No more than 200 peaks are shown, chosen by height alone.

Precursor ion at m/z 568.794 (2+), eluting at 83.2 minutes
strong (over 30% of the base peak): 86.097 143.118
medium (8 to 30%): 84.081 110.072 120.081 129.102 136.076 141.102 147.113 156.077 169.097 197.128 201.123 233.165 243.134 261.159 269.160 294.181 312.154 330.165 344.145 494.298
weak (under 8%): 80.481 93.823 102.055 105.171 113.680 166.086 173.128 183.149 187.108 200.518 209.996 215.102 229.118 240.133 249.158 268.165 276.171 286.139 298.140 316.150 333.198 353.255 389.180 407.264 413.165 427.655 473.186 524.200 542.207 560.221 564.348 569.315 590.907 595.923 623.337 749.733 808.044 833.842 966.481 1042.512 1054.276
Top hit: AVDDLESLFK
P(correct): 0.95
Mods: none
Chemical formula: C51H81N11O18
Theoretical neutral mass: 1135.5761 Da
Taxon: Saccharomyces cerevisiae
Measured neutral mass: 1135.573 Da
Termini: one end was not made by the enzyme
Stretches of unproven order: A1-V2, D4-L5
Marked peaks: 84.081 = imm. K-17, 86.097 = imm. L/I, 102.055 = imm. E, 120.081 = imm. F, 129.102 = y1-18, 143.118 = a2, 147.113 = y1, 173.128 = internal-SL-28, 187.108 = internal-VD-28, 201.123 = internal-SL, 215.102 = internal-VD, 229.118 = internal-DL, 233.165 = internal-LF-28, 243.134 = internal-LE, 261.159 = internal-LF, 276.171 = y2-18, 286.139 = b3, 294.181 = y2, 312.154 = internal-LES-18, 330.165 = internal-LES, 344.145 = internal-DDL, 407.264 = y3, 473.186 = internal-DDLE, 494.298 = y4, 623.337 = y5, 966.481 = y8

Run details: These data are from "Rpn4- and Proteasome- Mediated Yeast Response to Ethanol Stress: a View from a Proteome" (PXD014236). Sample: Saccharomyces cerevisiae. Recorded for this sample: medium: YPD. Cleavage enzyme: trypsin. Mass spectrometer used: Q Exactive HF.